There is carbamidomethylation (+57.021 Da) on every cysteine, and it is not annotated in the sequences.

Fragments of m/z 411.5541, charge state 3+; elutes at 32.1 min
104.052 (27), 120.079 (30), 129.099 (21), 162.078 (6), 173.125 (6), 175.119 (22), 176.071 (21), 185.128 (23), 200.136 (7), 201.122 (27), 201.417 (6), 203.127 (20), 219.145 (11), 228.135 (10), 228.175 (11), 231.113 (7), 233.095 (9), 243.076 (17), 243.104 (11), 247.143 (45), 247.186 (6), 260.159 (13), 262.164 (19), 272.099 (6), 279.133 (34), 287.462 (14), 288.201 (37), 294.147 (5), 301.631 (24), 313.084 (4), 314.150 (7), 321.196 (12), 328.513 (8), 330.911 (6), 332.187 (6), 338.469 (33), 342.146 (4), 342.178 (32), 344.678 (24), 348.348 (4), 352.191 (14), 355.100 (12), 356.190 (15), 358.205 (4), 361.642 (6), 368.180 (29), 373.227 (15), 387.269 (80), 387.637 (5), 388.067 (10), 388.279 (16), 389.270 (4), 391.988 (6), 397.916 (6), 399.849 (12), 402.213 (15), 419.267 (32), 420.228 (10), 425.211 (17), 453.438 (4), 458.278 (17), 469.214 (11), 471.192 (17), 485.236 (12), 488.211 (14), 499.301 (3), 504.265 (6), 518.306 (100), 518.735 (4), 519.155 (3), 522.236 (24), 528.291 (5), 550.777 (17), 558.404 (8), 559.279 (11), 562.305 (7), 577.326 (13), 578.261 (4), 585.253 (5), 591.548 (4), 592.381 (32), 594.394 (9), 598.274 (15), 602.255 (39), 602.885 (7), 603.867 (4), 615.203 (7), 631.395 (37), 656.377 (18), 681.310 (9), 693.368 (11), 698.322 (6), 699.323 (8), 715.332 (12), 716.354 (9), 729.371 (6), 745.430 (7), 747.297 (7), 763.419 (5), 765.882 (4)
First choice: EMVQNLMVLR
Probability: 99%
Chemical formula: C52H93N15O15S2
Mass error: -1.0 ppm
Matched intensity: 31%
Cleavages seen: 6 of 9
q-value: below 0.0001
From protein: Glucose-6-phosphate 1-dehydrogenase (G6PD, P11413)
Position in protein: 206-215
Organism: Homo sapiens
Neutral mass: 1231.640 Da
Order taken from the database: E1-Q4
Ions assigned:
* 104.052 = imm. M
* 175.119 = y1
* 233.095 = a2
* 243.076 = b2-H2O
* 288.201 = y2
* 342.146 = b3-H2O
* 356.190 = internal QNL
* 373.227 = y6²⁺
* 387.269 = y3
* 471.192 = b4-NH3
* 488.211 = b4
* 518.306 = y4
* 602.255 = b5
* 631.395 = y5
* 698.322 = b6-NH3
* 715.332 = b6
* 745.430 = y6

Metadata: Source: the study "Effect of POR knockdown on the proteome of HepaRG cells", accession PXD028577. Material from Homo sapiens was analysed. Sample conditions: strain: HepaRG; material: differentiated HepaRG cells; genotype: vector control. Protein cleavage by trypsin. The instrument used was 6550 iFunnel Q-TOF LC/MS.